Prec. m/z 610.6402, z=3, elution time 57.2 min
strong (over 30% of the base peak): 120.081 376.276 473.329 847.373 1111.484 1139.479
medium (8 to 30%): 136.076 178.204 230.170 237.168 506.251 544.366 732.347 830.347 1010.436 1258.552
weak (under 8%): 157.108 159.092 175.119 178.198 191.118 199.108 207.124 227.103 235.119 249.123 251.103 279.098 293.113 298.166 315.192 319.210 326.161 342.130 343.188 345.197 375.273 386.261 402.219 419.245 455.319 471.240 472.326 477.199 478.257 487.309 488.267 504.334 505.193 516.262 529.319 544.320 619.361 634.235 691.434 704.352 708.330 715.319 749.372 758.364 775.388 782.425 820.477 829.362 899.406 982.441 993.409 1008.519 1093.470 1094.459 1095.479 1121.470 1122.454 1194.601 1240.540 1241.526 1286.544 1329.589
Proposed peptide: RWYPEDYEFAPK(+229.16) (confidence 0.99)
Mods: a TMT 6/10/11-plex tag on K12 | Molecular formula: C85[13C]4H121N18[15N]O23 | Calculated monoisotopic mass: 1828.8987 Da | Explained intensity: 85% | Bonds covered: 9 of 11 | From protein: Oligoribonuclease, mitochondrial (Rexo2, Q9D8S4) | Precursor neutral mass: 1828.899 Da | Order taken from the database: R1-W2, P4-E5
Identified fragments: Imm-F = 120.081; Imm-Y = 136.076; Imm-W = 159.092; internal-PE-CO = 199.108; internal-PE = 227.103; intact tag = 230.170; y2++ = 237.168; internal-DY-CO = 251.103; internal-DY = 279.098; internal-YE = 293.113; a2 = 315.192; b2-NH3 = 326.161; internal-PED = 342.130; b2 = 343.188; y1 = 376.276; y2-H2O = 455.319; y2 = 473.329; a3 = 478.257; internal-YPED = 505.193; b3 = 506.251; y3 = 544.366; internal-PEDYE = 634.235; y4 = 691.434; a5 = 704.352; b5-NH3 = 715.319; b5 = 732.347; y5 = 820.477; b6-H2O = 829.362; b6-NH3 = 830.347; b6 = 847.373; a7 = 982.441; b7-NH3 = 993.409; b7 = 1010.436; a8 = 1111.484; b8-H2O = 1121.470; b8-NH3 = 1122.454; b8 = 1139.479; a9 = 1258.552; b9 = 1286.544

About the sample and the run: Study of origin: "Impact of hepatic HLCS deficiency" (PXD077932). The sample was sourced from Mus musculus. Recorded for this sample: run type: fraction series; material: liver; genotype: Hlcs floxed; time: 24 h fasted; tmt mix: eGFP-injected control and iCre-injected Hlcs liver knockout; fraction: 16. The peptides come from proteins digested with trypsin. How were the spectra acquired? On Orbitrap Fusion Lumos, using HCD.